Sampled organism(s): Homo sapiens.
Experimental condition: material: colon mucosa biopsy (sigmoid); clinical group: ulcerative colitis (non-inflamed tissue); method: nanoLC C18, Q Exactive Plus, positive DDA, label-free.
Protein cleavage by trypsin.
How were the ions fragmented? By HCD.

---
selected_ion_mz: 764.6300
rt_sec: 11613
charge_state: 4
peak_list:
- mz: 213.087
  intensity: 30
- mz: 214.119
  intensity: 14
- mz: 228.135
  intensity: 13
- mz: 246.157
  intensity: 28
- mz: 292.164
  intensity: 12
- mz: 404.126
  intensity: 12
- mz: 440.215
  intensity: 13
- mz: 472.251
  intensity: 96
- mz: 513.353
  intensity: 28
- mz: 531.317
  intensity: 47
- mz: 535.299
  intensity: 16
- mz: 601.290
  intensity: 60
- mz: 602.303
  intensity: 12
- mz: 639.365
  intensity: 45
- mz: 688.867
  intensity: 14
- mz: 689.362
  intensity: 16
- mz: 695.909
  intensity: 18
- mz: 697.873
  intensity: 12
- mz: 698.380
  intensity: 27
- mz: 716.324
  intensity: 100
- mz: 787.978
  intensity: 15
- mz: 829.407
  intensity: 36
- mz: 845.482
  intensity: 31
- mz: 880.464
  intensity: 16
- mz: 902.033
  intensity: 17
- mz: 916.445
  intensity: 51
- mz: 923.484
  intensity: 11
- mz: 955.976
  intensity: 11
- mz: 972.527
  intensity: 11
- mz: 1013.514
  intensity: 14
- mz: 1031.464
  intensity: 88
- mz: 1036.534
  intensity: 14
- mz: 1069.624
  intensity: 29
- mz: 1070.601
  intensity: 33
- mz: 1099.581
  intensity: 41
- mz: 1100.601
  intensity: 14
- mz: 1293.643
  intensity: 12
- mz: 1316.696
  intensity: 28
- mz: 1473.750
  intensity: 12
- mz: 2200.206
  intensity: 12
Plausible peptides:
1. KYPNKYESVIATLC[Carbamidomethyl]ENLDSLDEPEAR selected as M+1 | fairly confident, 90%
PTMs: carbamidomethylation on C14 | Molecular formula: C132H208N34O47S | Observed mass: 3054.491 Da (M+1 peak)
Annotation:
228.135,int. NL
246.157,y(2)+
292.164,b(2)+
404.126,int. C[Carbamidomethyl]EN
472.251,y(4)+
601.290,y(5)+
688.867,b(12)-H2O++
689.362,b(12)-NH3++
697.873,b(12)++
698.380,b(12)++ isotope
716.324,y(6)+
829.407,y(7)+
916.445,y(8)+
955.976,b(16)++
1031.464,y(9)+